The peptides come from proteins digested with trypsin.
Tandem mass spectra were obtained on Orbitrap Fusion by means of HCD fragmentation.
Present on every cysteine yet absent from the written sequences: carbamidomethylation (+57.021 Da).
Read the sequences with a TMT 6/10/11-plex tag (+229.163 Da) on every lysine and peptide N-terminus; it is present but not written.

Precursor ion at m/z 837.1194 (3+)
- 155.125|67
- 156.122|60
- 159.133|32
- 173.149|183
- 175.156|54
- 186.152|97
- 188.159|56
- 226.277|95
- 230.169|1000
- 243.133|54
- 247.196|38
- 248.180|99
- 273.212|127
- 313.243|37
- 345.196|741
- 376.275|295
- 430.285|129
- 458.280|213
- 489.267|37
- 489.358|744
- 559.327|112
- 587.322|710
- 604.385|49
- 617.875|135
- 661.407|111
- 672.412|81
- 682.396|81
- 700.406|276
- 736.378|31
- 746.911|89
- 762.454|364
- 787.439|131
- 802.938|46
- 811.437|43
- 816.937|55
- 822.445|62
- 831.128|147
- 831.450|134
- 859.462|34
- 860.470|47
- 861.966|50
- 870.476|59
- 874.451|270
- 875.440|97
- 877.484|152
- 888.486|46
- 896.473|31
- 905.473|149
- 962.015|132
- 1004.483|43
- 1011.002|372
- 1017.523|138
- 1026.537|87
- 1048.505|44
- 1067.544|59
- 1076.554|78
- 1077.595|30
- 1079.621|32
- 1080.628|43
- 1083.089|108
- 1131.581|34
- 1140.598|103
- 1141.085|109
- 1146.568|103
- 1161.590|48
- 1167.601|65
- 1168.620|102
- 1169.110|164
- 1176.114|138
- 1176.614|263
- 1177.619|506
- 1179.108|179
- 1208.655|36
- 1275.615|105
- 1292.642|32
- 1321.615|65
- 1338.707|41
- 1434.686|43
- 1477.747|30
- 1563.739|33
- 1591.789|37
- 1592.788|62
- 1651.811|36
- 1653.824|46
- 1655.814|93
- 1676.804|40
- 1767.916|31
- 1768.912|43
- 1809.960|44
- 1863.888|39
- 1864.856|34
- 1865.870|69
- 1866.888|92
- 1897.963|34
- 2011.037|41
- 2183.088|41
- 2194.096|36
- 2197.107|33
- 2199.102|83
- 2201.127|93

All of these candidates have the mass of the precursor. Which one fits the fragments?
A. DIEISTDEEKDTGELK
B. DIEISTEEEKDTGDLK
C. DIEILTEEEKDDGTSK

B fits best. Number of matched b and y ions: 17 for A, 29 for B and 11 for C.

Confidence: high, 99%
Ion assignments: 230.169 is cleaved tag, 243.133 is int. IE, 345.196 is b(1), 376.275 is y(1), 430.285 is a(2), 458.280 is b(2), 489.358 is y(2), 559.327 is a(3), 587.322 is b(3), 604.385 is y(3), 617.875 is y(7)^2, 661.407 is y(4), 672.412 is a(4), 682.396 is y(8)^2, 700.406 is b(4), 746.911 is y(9)^2, 762.454 is y(5), 787.439 is b(5), 811.437 is y(10)^2, 816.937 is b(10)^2, 831.450 is precursor-NH3^3, 859.462 is y(6)-H2O, 861.966 is y(11)^2, 870.476 is b(6)-H2O, 874.451 is b(11)^2, 877.484 is y(6), 888.486 is b(6), 896.473 is y(12)-H2O^2, 905.473 is y(12)^2, 962.015 is y(13)^2, 1011.002 is b(14)^2, 1017.523 is b(7), 1026.537 is y(14)^2, 1067.544 is b(15)^2, 1083.089 is y(15)^2, 1146.568 is b(8), 1275.615 is b(9), 1809.960 is y(12)